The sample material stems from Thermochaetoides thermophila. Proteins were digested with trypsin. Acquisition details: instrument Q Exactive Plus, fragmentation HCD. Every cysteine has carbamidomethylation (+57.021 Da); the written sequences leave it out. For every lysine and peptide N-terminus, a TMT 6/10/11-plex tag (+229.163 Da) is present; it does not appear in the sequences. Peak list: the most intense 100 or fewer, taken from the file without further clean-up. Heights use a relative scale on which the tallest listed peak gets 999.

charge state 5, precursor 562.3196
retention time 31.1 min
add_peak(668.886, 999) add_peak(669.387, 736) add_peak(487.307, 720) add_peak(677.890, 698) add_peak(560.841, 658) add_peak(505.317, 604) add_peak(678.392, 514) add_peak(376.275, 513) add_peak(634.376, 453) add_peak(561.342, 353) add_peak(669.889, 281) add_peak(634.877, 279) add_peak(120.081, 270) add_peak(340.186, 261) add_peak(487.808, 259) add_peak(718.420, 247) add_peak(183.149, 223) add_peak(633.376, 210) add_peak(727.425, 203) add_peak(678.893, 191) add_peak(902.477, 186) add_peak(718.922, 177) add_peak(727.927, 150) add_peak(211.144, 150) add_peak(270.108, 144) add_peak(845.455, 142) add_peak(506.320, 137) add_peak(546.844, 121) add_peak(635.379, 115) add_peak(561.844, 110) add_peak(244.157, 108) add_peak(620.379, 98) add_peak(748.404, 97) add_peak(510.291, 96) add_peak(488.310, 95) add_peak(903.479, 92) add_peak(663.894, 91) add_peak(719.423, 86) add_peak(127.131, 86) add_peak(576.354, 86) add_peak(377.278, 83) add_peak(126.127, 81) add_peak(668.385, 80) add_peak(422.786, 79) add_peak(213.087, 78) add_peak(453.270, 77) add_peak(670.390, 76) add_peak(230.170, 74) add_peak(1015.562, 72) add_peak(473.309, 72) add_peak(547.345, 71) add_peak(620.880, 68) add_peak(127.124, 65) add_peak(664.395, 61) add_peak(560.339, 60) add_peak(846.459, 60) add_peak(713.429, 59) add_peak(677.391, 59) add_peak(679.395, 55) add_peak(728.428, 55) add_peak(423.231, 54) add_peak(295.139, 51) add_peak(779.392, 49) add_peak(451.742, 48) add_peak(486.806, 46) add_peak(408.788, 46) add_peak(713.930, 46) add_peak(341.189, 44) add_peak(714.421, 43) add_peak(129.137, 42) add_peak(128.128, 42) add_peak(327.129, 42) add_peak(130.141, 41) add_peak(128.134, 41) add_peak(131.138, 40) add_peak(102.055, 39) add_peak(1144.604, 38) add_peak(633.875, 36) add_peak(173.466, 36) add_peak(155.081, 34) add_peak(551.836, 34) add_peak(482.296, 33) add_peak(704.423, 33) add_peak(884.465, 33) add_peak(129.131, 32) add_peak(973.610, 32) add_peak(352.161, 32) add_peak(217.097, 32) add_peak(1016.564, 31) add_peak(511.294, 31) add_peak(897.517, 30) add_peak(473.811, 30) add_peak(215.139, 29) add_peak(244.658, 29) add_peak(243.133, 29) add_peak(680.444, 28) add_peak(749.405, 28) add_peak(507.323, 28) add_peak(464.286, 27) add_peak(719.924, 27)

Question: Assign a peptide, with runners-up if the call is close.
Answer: KTGVEFFSVPIELGPN(deam)GAEK
Estimated confidence: very strong, 99%

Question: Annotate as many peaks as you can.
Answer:
102.055: Imm-E
120.081: Imm-F
126.127: reporter
127.124: reporter
127.131: reporter
128.128: reporter
128.134: reporter
129.131: reporter
129.137: reporter
130.141: reporter
131.138: reporter
155.081: GP internal
183.149: PI-CO internal
211.144: PI internal
213.087: PN(deam) internal
215.139: IE-CO internal
230.170: tag ion
243.133: IE internal
244.157: y2-H2O++
244.658: y2-H2O++ M+1
270.108: GPN(deam) internal
327.129: GPN(deam)G internal
340.186: PIE internal
341.189: PIE internal M+1
376.275: y1
377.278: y1 M+1
422.786: b4++
423.231: y6++
451.742: y7++
453.270: PIEL internal
487.307: b5++
487.808: b5++ M+1
488.310: b5++ M+2
505.317: y2
506.320: y2 M+1
507.323: y2 M+2
510.291: PIELG internal
511.294: PIELG internal M+1
551.836: b6-H2O++
576.354: y3
633.376: y4
634.376: b7++
634.877: b7++ M+1
635.379: b7++ M+2
668.886: b8-H2O++
669.387: b8-H2O++ M+1
669.889: b8-H2O++ M+2
670.390: b8-H2O++ M+3
677.890: b8++
678.392: b8++ M+1
678.893: b8++ M+2
679.395: b8++ M+3
718.420: b9-H2O++
718.922: b9-H2O++ M+1
719.423: b9-H2O++ M+2
719.924: b9-H2O++ M+3
727.425: b9++
727.927: b9++ M+1
728.428: b9++ M+2
748.404: y5
749.405: y5 M+1
845.455: y6
846.459: y6 M+1
884.465: y7-H2O
902.477: y7
903.479: y7 M+1
973.610: b5
1015.562: y8
1016.564: y8 M+1
1144.604: y9

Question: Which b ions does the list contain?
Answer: b4, b5, b7, b8 and b9.

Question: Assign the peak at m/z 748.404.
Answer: The ion y5 accounts for m/z 748.404: the last 5 residues (NGAEK), charge 1+.

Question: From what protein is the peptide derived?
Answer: Malate dehydrogenase (CTHT_0070260, G0SHJ7, Chaetomium thermophilum), residues 271 to 290.

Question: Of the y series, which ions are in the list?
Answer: y1, y2, y3, y4, y5, y6, y7, y8 and y9.